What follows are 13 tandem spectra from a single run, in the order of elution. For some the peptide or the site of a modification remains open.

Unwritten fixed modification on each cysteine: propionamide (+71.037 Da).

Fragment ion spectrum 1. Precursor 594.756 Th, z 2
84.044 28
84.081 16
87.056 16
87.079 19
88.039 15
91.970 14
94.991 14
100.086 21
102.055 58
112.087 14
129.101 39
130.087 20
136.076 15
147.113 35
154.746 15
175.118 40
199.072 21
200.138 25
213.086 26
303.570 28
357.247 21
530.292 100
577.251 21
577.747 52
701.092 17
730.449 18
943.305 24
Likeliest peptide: no reliable match

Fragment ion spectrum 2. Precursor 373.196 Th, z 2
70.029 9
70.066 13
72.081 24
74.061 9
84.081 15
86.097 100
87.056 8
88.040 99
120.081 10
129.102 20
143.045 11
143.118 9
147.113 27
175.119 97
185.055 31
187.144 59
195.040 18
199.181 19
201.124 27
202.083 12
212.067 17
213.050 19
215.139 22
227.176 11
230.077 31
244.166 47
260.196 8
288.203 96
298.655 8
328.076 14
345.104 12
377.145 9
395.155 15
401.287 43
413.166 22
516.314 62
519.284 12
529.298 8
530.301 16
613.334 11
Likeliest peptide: unidentified

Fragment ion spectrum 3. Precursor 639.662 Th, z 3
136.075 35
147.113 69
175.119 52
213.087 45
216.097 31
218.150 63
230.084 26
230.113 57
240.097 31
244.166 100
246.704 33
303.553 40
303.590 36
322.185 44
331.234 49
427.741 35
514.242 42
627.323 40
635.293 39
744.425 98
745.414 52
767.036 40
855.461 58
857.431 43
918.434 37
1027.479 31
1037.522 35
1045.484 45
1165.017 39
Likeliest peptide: FHGTALTSTEQGQEVIAK
Chance of being right: 90%
Matched peaks:
* 147.113 = y1
* 218.150 = y2
* 230.113 = int. GTA
* 331.234 = y3
* 427.741 = y8-H2O^2
* 514.242 = b5
* 627.323 = b6
* 744.425 = y7
* 855.461 = y8-NH3
* 1027.479 = b10-H2O

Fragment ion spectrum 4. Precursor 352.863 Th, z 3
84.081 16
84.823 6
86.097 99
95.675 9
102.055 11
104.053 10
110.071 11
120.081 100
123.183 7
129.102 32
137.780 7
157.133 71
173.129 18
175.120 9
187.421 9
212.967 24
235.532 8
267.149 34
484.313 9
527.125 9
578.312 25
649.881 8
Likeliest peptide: unidentified

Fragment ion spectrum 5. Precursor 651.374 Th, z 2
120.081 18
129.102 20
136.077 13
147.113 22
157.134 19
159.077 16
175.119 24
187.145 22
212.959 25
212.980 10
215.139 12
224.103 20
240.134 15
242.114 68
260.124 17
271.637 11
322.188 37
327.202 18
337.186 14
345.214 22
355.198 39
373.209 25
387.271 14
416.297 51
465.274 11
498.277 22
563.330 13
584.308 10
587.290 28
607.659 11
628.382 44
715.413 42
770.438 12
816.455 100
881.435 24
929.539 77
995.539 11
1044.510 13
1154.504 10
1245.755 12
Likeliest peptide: no peptide assigned

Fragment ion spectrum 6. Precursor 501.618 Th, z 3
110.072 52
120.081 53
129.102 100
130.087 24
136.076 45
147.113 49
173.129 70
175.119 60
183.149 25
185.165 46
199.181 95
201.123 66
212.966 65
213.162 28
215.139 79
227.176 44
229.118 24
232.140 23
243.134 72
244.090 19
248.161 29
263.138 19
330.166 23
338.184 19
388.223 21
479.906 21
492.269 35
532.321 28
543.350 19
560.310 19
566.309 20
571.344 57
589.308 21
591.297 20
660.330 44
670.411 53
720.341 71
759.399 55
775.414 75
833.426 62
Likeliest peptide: KITEVVLEEDVTK
Chance of being right: 90%
Matched peaks:
* 129.102 = y1-H2O
* 130.087 = y1-NH3
* 147.113 = y1
* 248.161 = y2
* 330.166 = int. TEV
* 543.350 = a5
* 571.344 = b5
* 591.297 = y5
* 670.411 = b6
* 720.341 = y6
* 833.426 = y7

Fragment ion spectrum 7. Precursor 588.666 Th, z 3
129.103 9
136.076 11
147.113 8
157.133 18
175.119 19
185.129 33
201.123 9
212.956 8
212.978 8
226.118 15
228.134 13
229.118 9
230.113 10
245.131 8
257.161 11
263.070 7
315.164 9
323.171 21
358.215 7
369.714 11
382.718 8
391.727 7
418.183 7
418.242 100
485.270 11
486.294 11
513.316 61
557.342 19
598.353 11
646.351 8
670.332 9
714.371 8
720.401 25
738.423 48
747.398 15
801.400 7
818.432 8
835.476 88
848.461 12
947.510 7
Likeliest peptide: no peptide assigned

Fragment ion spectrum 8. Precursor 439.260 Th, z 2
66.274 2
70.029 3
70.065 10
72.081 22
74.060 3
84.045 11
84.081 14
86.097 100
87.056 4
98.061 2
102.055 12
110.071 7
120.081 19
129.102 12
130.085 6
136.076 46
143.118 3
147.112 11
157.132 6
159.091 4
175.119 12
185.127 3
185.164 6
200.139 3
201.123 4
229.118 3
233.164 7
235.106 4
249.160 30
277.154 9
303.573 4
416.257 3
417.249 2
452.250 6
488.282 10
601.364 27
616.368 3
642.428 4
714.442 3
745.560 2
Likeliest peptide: YLLALER
Chance of being right: 80%
Matched peaks:
* 84.045 = immonium E-H2O
* 86.097 = immonium L/I
* 102.055 = immonium E
* 136.076 = immonium Y
* 157.132 = int. LA-CO
* 175.119 = y1
* 185.127 = int. LA
* 249.160 = a2
* 277.154 = b2
* 417.249 = y3
* 488.282 = y4
* 601.364 = y5
* 714.442 = y6

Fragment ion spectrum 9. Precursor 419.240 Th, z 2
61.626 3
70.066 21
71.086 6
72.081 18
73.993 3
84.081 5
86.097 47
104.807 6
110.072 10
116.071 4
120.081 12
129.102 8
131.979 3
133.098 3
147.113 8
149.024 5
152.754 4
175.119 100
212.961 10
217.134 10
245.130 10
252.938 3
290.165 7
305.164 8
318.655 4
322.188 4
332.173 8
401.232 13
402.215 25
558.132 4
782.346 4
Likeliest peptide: unassigned

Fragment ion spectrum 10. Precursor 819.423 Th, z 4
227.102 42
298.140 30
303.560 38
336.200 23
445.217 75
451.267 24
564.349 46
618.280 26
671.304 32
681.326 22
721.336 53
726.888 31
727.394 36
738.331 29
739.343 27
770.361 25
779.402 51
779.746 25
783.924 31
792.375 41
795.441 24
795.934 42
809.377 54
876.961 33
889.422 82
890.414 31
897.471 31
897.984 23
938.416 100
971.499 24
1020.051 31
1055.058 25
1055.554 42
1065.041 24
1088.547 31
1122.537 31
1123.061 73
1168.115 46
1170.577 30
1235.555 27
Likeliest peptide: unidentified

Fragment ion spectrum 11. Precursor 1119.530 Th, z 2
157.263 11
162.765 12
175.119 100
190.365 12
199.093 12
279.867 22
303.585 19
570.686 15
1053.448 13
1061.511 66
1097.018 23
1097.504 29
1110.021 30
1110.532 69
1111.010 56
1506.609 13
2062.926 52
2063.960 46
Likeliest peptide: no confident match

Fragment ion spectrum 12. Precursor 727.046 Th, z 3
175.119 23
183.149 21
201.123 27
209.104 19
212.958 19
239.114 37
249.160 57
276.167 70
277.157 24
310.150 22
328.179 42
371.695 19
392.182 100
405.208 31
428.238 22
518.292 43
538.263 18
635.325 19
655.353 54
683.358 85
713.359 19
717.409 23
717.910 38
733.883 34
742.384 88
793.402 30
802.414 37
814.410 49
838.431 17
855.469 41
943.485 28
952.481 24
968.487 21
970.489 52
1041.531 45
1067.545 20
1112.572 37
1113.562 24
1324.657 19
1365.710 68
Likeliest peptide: no confident match

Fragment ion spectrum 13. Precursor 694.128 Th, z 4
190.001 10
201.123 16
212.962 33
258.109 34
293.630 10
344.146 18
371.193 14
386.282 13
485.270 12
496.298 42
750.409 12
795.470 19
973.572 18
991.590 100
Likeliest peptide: no reliable match

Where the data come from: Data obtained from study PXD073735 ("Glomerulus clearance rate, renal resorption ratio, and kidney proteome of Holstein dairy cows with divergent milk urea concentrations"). The sample is from Bos taurus. The sample: strain: German Holstein; material: kidney cortex and medulla; medium: total mixed ration, 15% crude protein. Proteins were digested with trypsin. Spectra were acquired on Q Exactive HF.